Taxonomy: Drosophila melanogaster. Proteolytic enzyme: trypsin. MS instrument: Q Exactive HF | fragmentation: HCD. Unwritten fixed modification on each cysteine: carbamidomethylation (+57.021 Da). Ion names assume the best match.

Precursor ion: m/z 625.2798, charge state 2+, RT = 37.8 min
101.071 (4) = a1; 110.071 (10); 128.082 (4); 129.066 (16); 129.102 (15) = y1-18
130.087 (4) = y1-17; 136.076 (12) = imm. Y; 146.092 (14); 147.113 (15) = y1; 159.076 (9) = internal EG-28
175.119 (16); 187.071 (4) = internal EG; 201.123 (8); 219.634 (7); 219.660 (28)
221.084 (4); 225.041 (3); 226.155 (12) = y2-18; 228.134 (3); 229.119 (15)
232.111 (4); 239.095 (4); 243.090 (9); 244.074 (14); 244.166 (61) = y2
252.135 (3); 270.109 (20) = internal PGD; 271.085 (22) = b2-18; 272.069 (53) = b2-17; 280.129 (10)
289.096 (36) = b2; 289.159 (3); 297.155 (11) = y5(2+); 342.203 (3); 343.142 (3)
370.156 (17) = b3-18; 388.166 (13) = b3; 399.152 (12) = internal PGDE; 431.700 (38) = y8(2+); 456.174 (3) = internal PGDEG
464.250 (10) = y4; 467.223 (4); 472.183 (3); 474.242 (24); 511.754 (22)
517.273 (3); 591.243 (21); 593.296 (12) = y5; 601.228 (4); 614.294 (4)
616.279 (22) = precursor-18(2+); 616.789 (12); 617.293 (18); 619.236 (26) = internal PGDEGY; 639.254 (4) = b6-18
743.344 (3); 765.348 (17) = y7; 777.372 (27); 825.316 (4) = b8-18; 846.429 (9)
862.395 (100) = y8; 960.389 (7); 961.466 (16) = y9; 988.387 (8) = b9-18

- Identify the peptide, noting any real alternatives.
  QCVPGDEGYPK
Est. probability: 99%